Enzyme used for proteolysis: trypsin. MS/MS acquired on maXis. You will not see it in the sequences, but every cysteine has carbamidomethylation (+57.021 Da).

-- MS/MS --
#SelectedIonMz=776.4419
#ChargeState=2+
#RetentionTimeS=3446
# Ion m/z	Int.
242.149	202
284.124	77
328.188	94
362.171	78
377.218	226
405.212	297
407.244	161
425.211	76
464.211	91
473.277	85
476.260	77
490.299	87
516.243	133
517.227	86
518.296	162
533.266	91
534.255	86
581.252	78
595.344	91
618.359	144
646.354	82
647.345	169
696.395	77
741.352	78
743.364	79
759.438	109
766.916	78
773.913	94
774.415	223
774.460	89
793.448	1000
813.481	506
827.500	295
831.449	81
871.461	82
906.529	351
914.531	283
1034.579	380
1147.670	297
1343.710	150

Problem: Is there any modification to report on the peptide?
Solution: No, none to report.

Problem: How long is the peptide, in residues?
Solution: The peptide has 14 residues.

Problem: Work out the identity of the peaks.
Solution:
- y5, 595.344
- y6, 696.395
- y7, 793.448
- y8, 906.529
- y9, 1034.579
- y10, 1147.670
- b3, 242.149
- b4, 405.212
- b5, 518.296
- b6, 646.354
- b7, 759.438
- a4, 377.218
- a5, 490.299
- a6, 618.359
- int. PTY, 362.171
- int. PTYTA, 534.255

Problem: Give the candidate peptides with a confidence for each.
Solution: AGLYIQLPTYTALK
Confidence in the match: very high
Runners-up: none close

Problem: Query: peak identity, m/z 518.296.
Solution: m/z 518.296 is b5: the first 5 residues (AGLYI), charge 1+.

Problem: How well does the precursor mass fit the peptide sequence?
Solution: Taking 776.4427 as the calculated m/z, the error equals -1.0 ppm.

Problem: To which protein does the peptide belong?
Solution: Midasin (MDN1, A0A1P8AUY4), residues 276 to 289; it is shared, with other genes numbering 4.